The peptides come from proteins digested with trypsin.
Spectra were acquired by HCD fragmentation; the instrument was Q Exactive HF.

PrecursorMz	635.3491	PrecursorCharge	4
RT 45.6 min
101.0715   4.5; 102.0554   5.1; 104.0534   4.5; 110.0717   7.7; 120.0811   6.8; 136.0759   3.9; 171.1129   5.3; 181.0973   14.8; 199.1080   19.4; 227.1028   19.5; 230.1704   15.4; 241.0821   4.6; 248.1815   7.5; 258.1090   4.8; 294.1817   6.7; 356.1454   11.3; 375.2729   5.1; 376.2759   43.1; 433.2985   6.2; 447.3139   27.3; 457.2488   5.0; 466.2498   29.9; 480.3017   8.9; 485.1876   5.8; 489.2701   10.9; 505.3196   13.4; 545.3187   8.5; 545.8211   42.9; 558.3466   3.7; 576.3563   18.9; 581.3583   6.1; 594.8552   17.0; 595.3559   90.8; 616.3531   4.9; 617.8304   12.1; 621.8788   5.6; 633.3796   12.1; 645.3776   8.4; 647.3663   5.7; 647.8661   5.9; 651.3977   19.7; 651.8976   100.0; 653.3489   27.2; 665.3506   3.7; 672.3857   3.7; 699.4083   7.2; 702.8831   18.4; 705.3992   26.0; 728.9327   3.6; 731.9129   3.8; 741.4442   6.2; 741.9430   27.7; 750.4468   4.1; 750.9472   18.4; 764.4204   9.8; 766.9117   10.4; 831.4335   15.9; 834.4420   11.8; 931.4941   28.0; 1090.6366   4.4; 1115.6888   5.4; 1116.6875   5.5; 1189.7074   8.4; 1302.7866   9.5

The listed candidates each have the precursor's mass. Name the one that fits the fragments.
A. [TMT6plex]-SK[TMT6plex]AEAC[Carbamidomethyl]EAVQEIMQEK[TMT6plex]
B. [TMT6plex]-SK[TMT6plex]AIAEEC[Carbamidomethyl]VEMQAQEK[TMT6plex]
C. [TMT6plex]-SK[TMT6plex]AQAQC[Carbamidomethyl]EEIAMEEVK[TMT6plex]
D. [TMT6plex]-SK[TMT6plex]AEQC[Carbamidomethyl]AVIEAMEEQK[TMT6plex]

[TMT6plex]-SK[TMT6plex]AEAC[Carbamidomethyl]EAVQEIMQEK[TMT6plex], candidate A. b and y ions matched: 9 for A, 3 for B, 1 for C and 3 for D.

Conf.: 90%
Fragment annotation: {"376.28": "y1", "505.32": "y2", "633.38": "y3", "764.42": "y4", "617.83": "b7^2", "653.35": "b8^2", "702.88": "b9^2", "766.91": "b10^2", "831.43": "b11^2", "616.35": "y3-17", "101.07": "imm. Q", "102.06": "imm. E", "104.05": "imm. M", "230.17": "intact tag"}